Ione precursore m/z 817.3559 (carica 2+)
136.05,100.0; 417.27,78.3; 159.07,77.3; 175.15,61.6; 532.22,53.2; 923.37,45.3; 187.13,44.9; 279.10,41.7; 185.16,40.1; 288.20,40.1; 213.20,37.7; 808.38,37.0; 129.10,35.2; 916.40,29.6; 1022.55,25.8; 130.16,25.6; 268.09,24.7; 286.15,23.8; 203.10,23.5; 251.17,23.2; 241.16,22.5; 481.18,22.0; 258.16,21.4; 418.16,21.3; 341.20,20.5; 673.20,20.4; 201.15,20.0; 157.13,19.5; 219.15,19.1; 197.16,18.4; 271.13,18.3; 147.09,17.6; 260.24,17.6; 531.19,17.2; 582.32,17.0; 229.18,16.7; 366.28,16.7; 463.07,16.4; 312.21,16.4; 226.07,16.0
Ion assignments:
| m/z | ion |
|---|---|
| 136.05 | Y immonium |
| 157.13 | y1-H2O |
| 175.15 | y1 |
| 185.16 | b2-H2O |
| 203.10 | b2 |
| 271.13 | y2-NH3 |
| 288.20 | y2 |
| 366.28 | b3 |
| 417.27 | y3 |
| 418.16 | y3 isotope |
| 463.07 | b4-H2O |
| 481.18 | b4 |
| 532.22 | y4 |
| 923.37 | y7 |
| 1022.55 | y8 |
Suggested sequence: SDYDMVDYLN(+0.98)ELR
Confidence in the match: confident
Chemical formula: C70H104N16O27S; Theoretical neutral mass: 1632.6978 Da; Bond coverage: 9 of 12; Taxon: Homo sapiens; Order not shown by the fragments: S1-D2, D7-L9

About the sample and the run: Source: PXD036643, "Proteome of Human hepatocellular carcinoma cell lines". Taxon: Homo sapiens. The sample: run type: fraction series; strain: HCCLM3; material: cultured cells; health: hepatocellular carcinoma; medium: DMEM with 10% fetal bovine serum; extract: whole-cell lysate tryptic peptides, high-pH reversed-phase fractionated; fraction: 1. Peptides were generated by digestion with trypsin. Fragmentation by HCD; spectra measured on Q Exactive HF. Fragment masses are of low resolution, good to about 0.5 m/z.